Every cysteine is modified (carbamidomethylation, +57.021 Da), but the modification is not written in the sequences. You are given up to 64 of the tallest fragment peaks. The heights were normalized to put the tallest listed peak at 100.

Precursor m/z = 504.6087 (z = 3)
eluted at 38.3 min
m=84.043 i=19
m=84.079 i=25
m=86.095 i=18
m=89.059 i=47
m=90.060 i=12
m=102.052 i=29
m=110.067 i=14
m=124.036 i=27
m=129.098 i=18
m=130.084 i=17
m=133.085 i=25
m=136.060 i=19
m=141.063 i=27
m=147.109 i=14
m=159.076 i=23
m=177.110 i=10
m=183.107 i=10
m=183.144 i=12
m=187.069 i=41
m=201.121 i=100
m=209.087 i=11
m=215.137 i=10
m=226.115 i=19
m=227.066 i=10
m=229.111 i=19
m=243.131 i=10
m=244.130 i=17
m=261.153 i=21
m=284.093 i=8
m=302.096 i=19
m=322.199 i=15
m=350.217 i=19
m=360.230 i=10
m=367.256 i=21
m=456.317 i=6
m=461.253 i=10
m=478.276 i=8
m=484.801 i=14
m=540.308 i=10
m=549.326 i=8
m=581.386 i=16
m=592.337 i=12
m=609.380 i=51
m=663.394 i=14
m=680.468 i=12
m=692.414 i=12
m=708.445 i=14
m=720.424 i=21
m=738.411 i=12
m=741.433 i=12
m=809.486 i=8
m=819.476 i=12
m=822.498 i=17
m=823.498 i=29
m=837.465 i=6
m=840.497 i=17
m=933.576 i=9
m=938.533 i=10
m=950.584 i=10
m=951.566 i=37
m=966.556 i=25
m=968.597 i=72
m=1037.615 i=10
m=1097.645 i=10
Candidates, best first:
1. GEDIEPLRLEVNK 0.99
Chemical formula: C65H110N18O23 | Monoisotopic mass: 1510.7991 Da | Intensity explained: 40% | Precursor neutral mass: 1510.804 Da | Residues whose order the peaks leave open: G1-E2, P6-E10
Peak identities:
m=84.043 i=19 imm E-H2O
m=84.079 i=25 imm K-NH3
m=86.095 i=18 imm L/I
m=89.059 i=47 ?
m=90.060 i=12 ?
m=102.052 i=29 ?
m=110.067 i=14 ?
m=124.036 i=27 ?
m=129.098 i=18 ?
m=130.084 i=17 y1-NH3
m=133.085 i=25 ?
m=136.060 i=19 ?
m=141.063 i=27 ?
m=147.109 i=14 y1
m=159.076 i=23 a2
m=177.110 i=10 ?
m=183.107 i=10 ?
m=183.144 i=12 ?
m=187.069 i=41 b2
m=201.121 i=100 ?
m=209.087 i=11 ?
m=215.137 i=10 ?
m=226.115 i=19 ?
m=227.066 i=10 ?
m=229.111 i=19 ?
m=243.131 i=10 ?
m=244.130 i=17 y2-NH3
m=261.153 i=21 y2
m=284.093 i=8 b3-H2O
m=302.096 i=19 b3
m=322.199 i=15 ?
m=350.217 i=19 ?
m=360.230 i=10 y3
m=367.256 i=21 ?
m=456.317 i=6 ?
m=461.253 i=10 ?
m=478.276 i=8 ?
m=484.801 i=14 y8^2
m=540.308 i=10 y9-H2O^2
m=549.326 i=8 y9^2
m=581.386 i=16 ?
m=592.337 i=12 ?
m=609.380 i=51 internal PLRLE
m=663.394 i=14 y11^2
m=680.468 i=12 ?
m=692.414 i=12 ?
m=708.445 i=14 internal PLRLEV
m=720.424 i=21 ?
m=738.411 i=12 ?
m=741.433 i=12 y6-NH3
m=809.486 i=8 ?
m=819.476 i=12 ?
m=822.498 i=17 ?
m=823.498 i=29 ?
m=837.465 i=6 ?
m=840.497 i=17 ?
m=933.576 i=9 ?
m=938.533 i=10 ?
m=950.584 i=10 y8-H2O
m=951.566 i=37 y8-NH3
m=966.556 i=25 ?
m=968.597 i=72 y8
m=1037.615 i=10 ?
m=1097.645 i=10 y9

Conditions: Phosphoproteomic-style LC-MS/MS runs of what is probably Klebsiella pneumoniae, with peptides enriched by hydroxy acid-modified metal oxide chromatography (HAMMOC). Runs include enriched samples, a precipitate fraction and a magA-labelled sample set, each in duplicate. Digestion: trypsin.